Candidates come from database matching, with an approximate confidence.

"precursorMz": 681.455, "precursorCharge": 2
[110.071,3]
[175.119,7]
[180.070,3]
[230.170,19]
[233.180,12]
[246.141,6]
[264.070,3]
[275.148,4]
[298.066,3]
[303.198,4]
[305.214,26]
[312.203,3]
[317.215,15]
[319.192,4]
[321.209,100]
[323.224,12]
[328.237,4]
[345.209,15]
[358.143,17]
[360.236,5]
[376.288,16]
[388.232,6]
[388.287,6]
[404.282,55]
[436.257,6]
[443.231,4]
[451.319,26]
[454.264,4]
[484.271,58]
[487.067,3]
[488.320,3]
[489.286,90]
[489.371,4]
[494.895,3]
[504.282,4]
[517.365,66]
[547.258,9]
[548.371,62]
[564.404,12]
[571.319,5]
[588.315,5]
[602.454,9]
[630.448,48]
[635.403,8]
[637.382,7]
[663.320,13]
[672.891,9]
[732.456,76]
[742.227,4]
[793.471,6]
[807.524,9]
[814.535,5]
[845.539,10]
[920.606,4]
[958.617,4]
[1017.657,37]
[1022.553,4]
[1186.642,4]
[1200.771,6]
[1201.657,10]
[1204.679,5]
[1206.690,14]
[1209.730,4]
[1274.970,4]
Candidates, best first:
  (tmtpro)-VIIPSPK(tmtpro) (99%)
Modifications: a TMTpro tag on the N-terminus and a TMTpro tag on K7 | Chemical formula: C52[13C]14H114N10[15N]4O15 | Calculated mass: 1360.8939 Da | Explained intensity: 41% | Neutral mass: 1360.895 Da
Interpreted peaks: whole tag at 305.214, a(1) at 376.288, b(1) at 404.282, y(1) at 451.319, a(2) at 489.371, b(2) at 517.365, y(2) at 548.371, a(3) at 602.454, b(3) at 630.448, y(3) at 635.403, y(4) at 732.456, b(5) at 814.535, y(5) at 845.539, y(6) at 958.617

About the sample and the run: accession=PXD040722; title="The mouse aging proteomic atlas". Organism(s): Mus musculus. The sample: strain: C57BL/6J; genotype: wild type; mixed in run: ages 6, 15, 24 and 30 months. The proteins were cleaved with trypsin. Mass spectrometer used: Orbitrap Fusion Lumos.